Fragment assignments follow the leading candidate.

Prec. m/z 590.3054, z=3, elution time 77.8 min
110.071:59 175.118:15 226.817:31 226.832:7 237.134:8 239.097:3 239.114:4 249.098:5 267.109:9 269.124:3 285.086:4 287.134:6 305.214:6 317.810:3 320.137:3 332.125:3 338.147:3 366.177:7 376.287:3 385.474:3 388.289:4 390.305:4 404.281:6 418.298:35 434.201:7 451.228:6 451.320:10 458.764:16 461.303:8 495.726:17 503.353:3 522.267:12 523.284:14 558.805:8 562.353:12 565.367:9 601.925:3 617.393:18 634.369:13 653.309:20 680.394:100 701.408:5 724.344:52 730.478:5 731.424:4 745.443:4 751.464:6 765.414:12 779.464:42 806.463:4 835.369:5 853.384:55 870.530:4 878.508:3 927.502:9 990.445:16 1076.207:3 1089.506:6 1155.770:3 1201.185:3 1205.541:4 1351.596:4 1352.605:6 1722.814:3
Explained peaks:
- imm(H), 110.071
- y(1), 175.118
- internal VH, 237.134
- internal HE-CO, 239.114
- internal HE-H2O, 249.098
- internal HE, 267.109
- y(2)-NH3, 287.134
- cleaved tag, 305.214
- internal HEA-H2O, 320.137
- internal EAM, 332.125
- internal HEA, 338.147
- internal VHE, 366.177
- a(1), 390.305
- b(1), 418.298
- y(3)-NH3, 434.201
- y(3), 451.228
- b(5)²⁺, 458.764
- y(8)²⁺, 495.726
- y(4), 522.267
- b(6)²⁺, 523.284
- b(7)²⁺, 558.805
- b(2), 565.367
- y(5), 653.309
- b(3), 680.394
- y(6), 724.344
- a(4), 751.464
- b(4), 779.464
- y(7)-H2O, 835.369
- y(7), 853.384
- y(8), 990.445
- y(9), 1089.506
- y(11), 1351.596
- y(11)+i, 1352.605
What it could be:
* [TMTpro]-LFDVHEAMAFER (0.99)
Formula: C74[13C]7H122N18[15N]2O22S
Calculated mass: 1767.8939 Da
Share of listed intensity explained: 74%
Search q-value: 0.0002
Protein's organism: Bdellovibrio bacteriovorus
Order taken from the database: F10-E11

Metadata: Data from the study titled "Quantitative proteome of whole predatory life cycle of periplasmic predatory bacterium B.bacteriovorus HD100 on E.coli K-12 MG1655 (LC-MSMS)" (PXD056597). The sample under study is from Bdellovibrio bacteriovorus HD100. Conditions of this sample: strain: HD100 and K-12 MG1655; material: cell pellet; genotype: wild type; medium: Ca/HEPES buffer. The sample was digested using trypsin. Data were collected on Orbitrap Fusion Lumos.